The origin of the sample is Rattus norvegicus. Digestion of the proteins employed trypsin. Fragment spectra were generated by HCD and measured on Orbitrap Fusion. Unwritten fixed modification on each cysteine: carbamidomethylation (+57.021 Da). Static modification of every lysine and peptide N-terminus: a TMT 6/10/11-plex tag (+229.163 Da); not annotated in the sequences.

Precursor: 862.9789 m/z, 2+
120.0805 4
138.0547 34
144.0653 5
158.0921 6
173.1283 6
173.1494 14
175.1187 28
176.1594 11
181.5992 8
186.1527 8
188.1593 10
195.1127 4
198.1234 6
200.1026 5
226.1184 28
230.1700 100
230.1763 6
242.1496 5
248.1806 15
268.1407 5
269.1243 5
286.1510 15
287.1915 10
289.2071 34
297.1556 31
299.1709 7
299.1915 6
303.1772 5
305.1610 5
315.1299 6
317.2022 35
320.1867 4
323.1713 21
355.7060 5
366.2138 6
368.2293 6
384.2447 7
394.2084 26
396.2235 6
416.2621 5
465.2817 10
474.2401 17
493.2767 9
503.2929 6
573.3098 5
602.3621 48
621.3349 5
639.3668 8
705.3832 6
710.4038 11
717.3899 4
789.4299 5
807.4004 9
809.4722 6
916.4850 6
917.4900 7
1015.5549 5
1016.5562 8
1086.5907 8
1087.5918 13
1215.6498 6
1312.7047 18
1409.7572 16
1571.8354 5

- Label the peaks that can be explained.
  175.12 (y1 +R); 303.18 (y2 +Q); 416.26 (y3 +L); 503.29 (y4 +S); 602.36 (y5 +V); 717.39 (y6 +D); 916.49 (y8 +QA); 1015.55 (y9 +V); 1086.59 (y10 +A); 317.20 (b1 +S); 639.37 (b4 +PPQ); 710.40 (b5 +A); 809.47 (b6 +V); 158.09 (y1-NH3); 286.15 (y2-NH3); 289.21 (a1); 297.16 (internal PQA); 299.17 (internal QAV); 315.13 (internal QAD); 323.17 (internal PPQ); 394.21 (internal PPQA); 396.22 (internal PQAV); 493.28 (internal PPQAV); 621.33 (internal PPQAVQ); 230.17 (whole tag)

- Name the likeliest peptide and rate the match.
  - SPPQAVQADVSLQR (confidence 0.99)

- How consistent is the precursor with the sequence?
  The m/z calculates to 862.9783, so the error is +0.7 ppm.